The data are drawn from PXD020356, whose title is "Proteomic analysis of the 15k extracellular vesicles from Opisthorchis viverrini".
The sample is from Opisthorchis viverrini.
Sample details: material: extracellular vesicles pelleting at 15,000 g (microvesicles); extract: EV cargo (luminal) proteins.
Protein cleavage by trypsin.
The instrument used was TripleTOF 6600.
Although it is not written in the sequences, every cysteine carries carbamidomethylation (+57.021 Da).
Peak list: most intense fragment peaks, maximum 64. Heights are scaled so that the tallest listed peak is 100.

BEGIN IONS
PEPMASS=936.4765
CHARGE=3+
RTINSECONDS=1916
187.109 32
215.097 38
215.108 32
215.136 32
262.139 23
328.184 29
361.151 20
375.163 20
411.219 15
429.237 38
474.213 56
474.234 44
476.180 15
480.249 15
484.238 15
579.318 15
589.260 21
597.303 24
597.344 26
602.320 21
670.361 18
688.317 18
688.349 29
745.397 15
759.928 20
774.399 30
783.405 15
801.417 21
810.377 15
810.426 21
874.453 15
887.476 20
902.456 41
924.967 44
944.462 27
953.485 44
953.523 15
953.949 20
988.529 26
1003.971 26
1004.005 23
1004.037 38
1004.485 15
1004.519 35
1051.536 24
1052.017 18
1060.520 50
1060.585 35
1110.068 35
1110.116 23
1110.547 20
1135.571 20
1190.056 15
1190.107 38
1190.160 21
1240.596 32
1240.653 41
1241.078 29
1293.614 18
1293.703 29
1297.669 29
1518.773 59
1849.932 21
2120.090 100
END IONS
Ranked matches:
* DVITCVLTGTQTPQGTFTLTAKPDDK (confident)
Modifications: only the fixed ones; Monoisotopic mass: 2806.4059 Da; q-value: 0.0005; From protein: Ig-like domain-containing protein (X801_07036, A0A1S8WRM8); Position in protein: 18-43
What each peak is: y20 at 2120.090, y14 at 1518.773, y4 at 474.213, b10 at 1060.520, internal VITC at 474.234, y17^2 at 924.967, y18^2 at 953.485, b8 at 902.456, b4 at 429.237, y22^2 at 1190.107, y21^2 at 1110.068, a2 at 187.109, y23^2 at 1240.596, y7 at 774.399, b3 at 328.184, y18-H2O^2 at 944.462, y9 at 988.529, y20-H2O^2 at 1051.536, y2 at 262.139, y19^2 at 1004.005, b5 at 589.260, b7 at 801.417, y15^2 at 810.426, y5 at 602.320, internal TCV at 361.151, y8 at 887.476, y20-NH3^2 at 1052.017, b7-H2O at 783.405, b4-H2O at 411.219, y16^2 at 874.453